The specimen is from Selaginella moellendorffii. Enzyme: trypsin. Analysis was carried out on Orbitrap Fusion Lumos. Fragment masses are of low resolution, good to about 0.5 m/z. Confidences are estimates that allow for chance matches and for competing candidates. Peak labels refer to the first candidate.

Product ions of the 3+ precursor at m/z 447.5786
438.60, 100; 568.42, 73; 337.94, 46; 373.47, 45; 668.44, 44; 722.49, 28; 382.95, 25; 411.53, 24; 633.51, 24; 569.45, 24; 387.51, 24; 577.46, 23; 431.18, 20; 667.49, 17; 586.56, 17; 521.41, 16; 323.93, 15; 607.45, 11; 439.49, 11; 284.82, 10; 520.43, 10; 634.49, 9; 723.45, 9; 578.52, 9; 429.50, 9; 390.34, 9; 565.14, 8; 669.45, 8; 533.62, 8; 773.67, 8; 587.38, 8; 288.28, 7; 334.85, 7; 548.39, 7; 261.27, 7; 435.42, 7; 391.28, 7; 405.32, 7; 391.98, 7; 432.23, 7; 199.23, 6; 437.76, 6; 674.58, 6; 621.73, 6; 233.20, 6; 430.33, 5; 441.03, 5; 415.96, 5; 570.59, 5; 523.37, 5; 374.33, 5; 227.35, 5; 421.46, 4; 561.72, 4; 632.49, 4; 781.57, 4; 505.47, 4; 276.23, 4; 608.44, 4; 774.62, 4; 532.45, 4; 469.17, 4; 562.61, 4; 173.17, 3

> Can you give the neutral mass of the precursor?
The calculation (m/z − 1.00728) × 3 returns 1339.714 Da.

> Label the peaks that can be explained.
y2 = 276.23 | y3 = 405.32 | y4 = 568.42 | y4++ = 284.82 | y5 = 667.49 | y6++ = 382.95 | y7++ = 411.53 | y10++ = 565.14 | b4 = 421.46 | b5 = 520.43 | b6 = 577.46 | b7 = 674.58 | b7++ = 337.94 | b8 = 773.67 | b8++ = 387.51 | b10++ = 533.62 | y4 isotope = 569.45 | b6 isotope = 578.52 | b8 isotope = 774.62

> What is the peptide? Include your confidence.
{"VIHAVGPVYEEK": "99%"}

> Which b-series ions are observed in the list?
b4, b5, b6, b7, b8 and b10.